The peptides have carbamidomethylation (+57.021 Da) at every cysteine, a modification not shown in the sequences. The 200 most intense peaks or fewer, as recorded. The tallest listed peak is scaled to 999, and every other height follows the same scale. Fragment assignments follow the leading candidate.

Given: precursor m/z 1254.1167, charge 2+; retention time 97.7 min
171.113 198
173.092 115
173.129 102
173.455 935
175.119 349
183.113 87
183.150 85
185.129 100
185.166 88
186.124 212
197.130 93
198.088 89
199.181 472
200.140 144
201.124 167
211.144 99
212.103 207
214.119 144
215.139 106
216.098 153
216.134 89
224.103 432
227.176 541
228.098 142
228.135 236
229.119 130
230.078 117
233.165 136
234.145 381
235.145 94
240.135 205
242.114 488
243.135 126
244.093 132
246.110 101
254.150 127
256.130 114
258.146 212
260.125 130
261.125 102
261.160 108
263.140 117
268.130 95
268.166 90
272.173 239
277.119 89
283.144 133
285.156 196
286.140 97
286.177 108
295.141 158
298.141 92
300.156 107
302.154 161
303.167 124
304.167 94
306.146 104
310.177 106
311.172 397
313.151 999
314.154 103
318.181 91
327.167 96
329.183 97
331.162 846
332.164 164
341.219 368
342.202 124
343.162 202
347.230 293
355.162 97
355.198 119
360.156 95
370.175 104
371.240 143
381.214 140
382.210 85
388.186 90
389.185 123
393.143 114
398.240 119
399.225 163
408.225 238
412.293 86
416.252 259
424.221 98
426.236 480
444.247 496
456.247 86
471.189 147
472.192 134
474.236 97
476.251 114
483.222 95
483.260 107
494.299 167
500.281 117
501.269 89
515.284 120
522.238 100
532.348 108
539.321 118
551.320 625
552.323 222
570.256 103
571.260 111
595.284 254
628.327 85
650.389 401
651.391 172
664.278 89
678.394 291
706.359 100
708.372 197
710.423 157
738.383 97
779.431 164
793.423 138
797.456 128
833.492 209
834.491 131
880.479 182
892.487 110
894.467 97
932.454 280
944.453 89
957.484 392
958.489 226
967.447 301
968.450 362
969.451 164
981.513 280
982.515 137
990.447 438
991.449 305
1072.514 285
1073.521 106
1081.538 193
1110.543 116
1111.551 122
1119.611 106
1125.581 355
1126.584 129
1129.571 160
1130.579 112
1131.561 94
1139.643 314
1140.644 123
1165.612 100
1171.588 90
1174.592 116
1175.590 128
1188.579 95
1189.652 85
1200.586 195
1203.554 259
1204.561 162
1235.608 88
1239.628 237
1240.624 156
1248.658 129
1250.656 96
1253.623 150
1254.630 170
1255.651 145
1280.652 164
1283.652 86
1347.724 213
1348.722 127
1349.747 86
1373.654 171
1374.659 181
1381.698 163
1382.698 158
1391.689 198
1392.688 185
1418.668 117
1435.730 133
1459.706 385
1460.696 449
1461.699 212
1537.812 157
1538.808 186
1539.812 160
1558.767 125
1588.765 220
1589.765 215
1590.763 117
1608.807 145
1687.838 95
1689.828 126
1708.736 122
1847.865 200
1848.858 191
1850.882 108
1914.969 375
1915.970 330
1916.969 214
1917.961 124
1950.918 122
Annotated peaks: 234.15 (y2+ +SK) | 347.23 (y3+ +L) | 494.30 (y4+ +F) | 551.32 (y5+ +G) | 650.39 (y6+ +V) | 779.43 (y7+ +E) | 880.48 (y8+ +T) | 1125.58 (y11+ +GST) | 1239.63 (y12+ +N) | 1459.71 (y14+ +GY) | 1558.77 (y15+ +V) | 1950.92 (y19+) | 260.13 (b3+ +GTT) | 331.16 (b4+ +A) | 444.25 (b5+ +I) | 216.13 (y2-H2O+) | 967.45 (y19-NH3++) | 242.11 (b3-H2O+) | 313.15 (b4-H2O+) | 426.24 (b5-H2O+) | 539.32 (b6-H2O+) | 303.17 (a4+) | 416.25 (a5+) | 228.10 (internal-GST-H2O) | 228.14 (internal-IGG) | 230.08 (internal-GGD) | 246.11 (internal-GST) | 268.13 (internal-EVG-H2O) | 268.17 (internal-TAI-H2O) | 286.14 (internal-EVG) | 286.18 (internal-TAI) | 304.17 (internal-VGF) | 318.18 (internal-GFL) | 341.22 (internal-IIGG) | 343.16 (internal-IGGD) | 393.14 (internal-GGDY) | 483.22 (internal-YVGY) | 314.15 (b4-H2O+ iso1) | 332.16 (b4+ iso1) | 552.32 (y5+ iso1) | 651.39 (y6+ iso1) | 1126.58 (y11+ iso1) | 1240.62 (y12+ iso1)
Top hit: GTTAIIGGDYVGYNGSTTEVGFLSK [confident]
Molecular formula: C111H171N27O39
Intensity explained: 29%
Backbone bonds with an ion: 15 of 24
Source protein: Peptidase S8/S53 domain-containing protein (HMPREF0397_0469, D5RB84)
Organism: Fusobacterium nucleatum
Neutral mass: 2506.219 Da
Order taken from the database: G1-T3, G7-Y10, G12-Y13, G15-T17, S24-K25

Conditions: The biological material was derived from Fusobacterium nucleatum subsp. nucleatum ATCC 23726. The study maps transcript 5' and 3' ends in Fusobacterium nucleatum and characterises FoxJ, a sigma E-dependent small RNA. Proteomics compared cells overexpressing FoxJ from a plasmid with empty-plasmid controls, by analysis of an excised SDS gel band and by label-free total proteome analysis. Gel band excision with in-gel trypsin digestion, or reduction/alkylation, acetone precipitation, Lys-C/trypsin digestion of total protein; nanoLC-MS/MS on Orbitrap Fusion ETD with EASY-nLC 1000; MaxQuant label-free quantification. Recorded for this sample: strain: ATCC 23726; material: cells; genome: NZ_CP028109.1. The peptides come from proteins digested with trypsin. Acquisition details: instrument Orbitrap Fusion, fragmentation HCD.